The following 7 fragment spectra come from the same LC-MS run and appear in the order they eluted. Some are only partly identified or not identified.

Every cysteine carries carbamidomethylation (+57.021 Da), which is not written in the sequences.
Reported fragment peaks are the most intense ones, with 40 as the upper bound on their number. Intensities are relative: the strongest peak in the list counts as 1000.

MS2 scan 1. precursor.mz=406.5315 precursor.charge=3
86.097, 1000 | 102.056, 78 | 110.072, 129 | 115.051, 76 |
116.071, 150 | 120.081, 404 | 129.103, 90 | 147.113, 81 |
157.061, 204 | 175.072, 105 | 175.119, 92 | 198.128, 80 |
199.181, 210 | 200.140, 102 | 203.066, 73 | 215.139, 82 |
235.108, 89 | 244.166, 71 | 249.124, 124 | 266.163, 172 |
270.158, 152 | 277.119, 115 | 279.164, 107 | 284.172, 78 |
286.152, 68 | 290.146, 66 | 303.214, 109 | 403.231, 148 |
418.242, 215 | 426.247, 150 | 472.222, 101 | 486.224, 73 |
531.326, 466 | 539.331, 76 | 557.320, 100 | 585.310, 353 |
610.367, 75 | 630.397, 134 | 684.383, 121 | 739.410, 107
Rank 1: SN(+0.98)FEEALAAHK (prob. 0.95)
Annotation: 147.113 is y(1) | 284.172 is y(2) | 426.247 is y(4) | 539.331 is y(5) | 610.367 is y(6) | 739.410 is y(7) | 203.066 is b(2) | 129.103 is y(1)-H2O | 266.163 is y(2)-H2O | 175.072 is a(2) | 86.097 is imm. L/I | 102.056 is imm. E | 110.072 is imm. H | 120.081 is imm. F

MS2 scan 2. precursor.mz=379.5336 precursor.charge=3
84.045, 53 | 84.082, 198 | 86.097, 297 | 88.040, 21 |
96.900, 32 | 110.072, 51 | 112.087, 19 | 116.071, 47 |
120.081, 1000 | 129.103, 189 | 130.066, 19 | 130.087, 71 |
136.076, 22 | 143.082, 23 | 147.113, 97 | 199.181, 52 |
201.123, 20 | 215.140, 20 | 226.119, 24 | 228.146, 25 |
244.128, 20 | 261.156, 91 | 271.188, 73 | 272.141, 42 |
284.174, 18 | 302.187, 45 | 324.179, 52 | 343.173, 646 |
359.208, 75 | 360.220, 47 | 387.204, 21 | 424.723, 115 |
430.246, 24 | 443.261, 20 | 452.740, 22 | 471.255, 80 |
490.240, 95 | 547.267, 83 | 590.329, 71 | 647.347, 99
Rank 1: RADFGFT(-18.01)VNK (prob. 0.90)
Annotation: 147.113 is y(1) | 261.156 is y(2) | 360.220 is y(3) | 443.261 is y(4) | 590.329 is y(5) | 647.347 is y(6) | 324.179 is y(6)++ | 228.146 is b(2) | 343.173 is b(3) | 490.240 is b(4) | 547.267 is b(5) | 129.103 is y(1)-H2O | 130.087 is y(1)-NH3 | 244.128 is y(2)-NH3 | 387.204 is internal GFT(-18.01)V | 84.082 is imm. K-NH3 | 88.040 is imm. D | 112.087 is imm. R-NH3 | 120.081 is imm. F

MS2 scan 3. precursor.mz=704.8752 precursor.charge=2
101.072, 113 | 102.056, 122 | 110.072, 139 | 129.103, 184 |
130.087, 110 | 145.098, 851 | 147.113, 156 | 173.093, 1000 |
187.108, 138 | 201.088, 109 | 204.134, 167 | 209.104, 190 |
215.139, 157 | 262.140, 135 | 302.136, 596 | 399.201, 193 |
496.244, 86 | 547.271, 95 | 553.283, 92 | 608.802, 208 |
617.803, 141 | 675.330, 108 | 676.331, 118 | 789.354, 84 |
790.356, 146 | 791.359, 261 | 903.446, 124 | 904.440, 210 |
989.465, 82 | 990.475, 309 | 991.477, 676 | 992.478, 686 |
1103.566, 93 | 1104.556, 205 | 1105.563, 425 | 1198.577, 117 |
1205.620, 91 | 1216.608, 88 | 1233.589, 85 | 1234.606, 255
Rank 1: N(+0.98)VSEIRQYTLGK (prob. 0.40) / something unlisted (prob. 0.60)
Annotation: 147.113 is y(1) | 204.134 is y(2) | 302.136 is b(3) | 991.477 is b(8) | 496.244 is b(8)++ | 1205.620 is b(10) | 129.103 is y(1)-H2O | 130.087 is y(1)-NH3 | 187.108 is a(2) | 101.072 is imm. Q | 102.056 is imm. E | 992.478 is b(8) isotope

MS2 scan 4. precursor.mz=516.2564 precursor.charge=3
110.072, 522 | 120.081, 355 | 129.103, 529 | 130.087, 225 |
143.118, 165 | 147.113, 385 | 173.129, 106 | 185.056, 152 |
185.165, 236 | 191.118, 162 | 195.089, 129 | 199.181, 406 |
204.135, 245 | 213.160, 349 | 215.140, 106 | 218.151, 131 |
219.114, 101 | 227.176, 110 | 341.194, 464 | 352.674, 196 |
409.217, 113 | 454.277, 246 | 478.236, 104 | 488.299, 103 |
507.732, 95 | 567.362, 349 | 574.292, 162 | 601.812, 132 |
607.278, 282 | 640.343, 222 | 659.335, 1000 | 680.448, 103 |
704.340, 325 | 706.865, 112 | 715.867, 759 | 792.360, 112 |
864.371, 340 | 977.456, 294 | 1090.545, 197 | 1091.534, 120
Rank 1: DNGIRPSSLEQ(+0.98)MAK (prob. 0.90)
Annotation: 147.113 is y(1) | 218.151 is y(2) | 478.236 is y(4) | 607.278 is y(5) | 574.292 is y(10)++ | 129.103 is y(1)-H2O | 130.087 is y(1)-NH3 | 341.194 is internal RPS | 454.277 is internal IRPS

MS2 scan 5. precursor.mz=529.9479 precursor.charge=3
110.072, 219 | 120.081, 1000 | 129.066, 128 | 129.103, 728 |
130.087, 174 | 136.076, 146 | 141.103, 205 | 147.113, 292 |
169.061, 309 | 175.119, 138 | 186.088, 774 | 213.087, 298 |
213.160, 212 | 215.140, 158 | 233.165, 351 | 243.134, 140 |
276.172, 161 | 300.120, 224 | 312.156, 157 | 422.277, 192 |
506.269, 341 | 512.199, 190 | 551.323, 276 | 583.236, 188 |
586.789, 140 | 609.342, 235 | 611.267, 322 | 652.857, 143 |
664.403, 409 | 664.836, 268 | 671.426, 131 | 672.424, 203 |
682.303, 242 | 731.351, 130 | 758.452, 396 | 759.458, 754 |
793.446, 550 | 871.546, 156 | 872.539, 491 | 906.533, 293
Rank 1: APN(+0.98)SPDVLEIEFKK (prob. 0.95)
Annotation: 147.113 is y(1) | 422.277 is y(3) | 551.323 is y(4) | 664.403 is y(5) | 793.446 is y(6) | 906.533 is y(7) | 609.342 is y(10)++ | 652.857 is y(11)++ | 506.269 is y(13)+++ | 583.236 is b(6) | 682.303 is b(7) | 129.103 is y(1)-H2O | 130.087 is y(1)-NH3 | 141.103 is a(2) | 300.120 is internal PN(+0.98)S | 312.156 is internal PDV | 512.199 is internal PN(+0.98)SPD | 611.267 is internal PN(+0.98)SPDV | 120.081 is imm. F

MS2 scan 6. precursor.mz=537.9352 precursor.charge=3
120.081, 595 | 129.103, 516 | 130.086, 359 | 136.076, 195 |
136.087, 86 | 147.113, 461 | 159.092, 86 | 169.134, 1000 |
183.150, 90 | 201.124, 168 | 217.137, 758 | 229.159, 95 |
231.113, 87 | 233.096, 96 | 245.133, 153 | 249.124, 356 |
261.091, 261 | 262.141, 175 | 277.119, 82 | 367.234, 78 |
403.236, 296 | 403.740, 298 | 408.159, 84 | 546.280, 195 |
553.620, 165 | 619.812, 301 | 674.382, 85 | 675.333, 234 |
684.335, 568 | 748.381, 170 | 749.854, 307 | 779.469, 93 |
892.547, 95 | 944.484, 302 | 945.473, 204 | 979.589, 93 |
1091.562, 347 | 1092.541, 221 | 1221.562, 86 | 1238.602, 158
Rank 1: IMEFFSLRYYN(+0.98)K (prob. 0.99)
Annotation: 147.113 is y(1) | 262.141 is y(2) | 944.484 is y(7) | 1091.562 is y(8) | 546.280 is y(8)++ | 1238.602 is y(9) | 619.812 is y(9)++ | 684.335 is y(10)++ | 749.854 is y(11)++ | 245.133 is b(2) | 129.103 is y(1)-H2O | 130.086 is y(1)-NH3 | 675.333 is y(10)-H2O++ | 217.137 is a(2) | 201.124 is internal SL | 233.096 is internal ME-CO | 249.124 is internal EF-CO | 261.091 is internal ME | 277.119 is internal EF | 408.159 is internal MEF | 120.081 is imm. F | 136.076 is imm. Y

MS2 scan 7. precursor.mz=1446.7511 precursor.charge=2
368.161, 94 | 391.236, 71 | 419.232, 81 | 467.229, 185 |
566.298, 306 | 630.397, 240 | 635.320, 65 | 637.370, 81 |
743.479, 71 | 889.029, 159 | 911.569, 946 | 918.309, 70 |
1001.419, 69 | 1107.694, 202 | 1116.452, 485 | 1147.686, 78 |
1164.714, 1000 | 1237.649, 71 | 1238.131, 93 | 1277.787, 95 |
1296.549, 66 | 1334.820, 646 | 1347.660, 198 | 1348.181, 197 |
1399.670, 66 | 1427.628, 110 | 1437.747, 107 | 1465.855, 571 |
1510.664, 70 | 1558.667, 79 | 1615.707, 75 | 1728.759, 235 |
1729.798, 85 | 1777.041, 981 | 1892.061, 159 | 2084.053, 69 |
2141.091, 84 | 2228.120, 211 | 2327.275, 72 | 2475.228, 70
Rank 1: unidentified

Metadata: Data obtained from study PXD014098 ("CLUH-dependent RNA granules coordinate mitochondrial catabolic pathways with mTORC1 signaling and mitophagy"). Biological source: Mus musculus. Experimental condition: material: primary hepatocytes; genotype: liver-specific Cluh knockout. Proteolysis: trypsin. The fragmentation method was HCD, and the measurements were made on Q Exactive.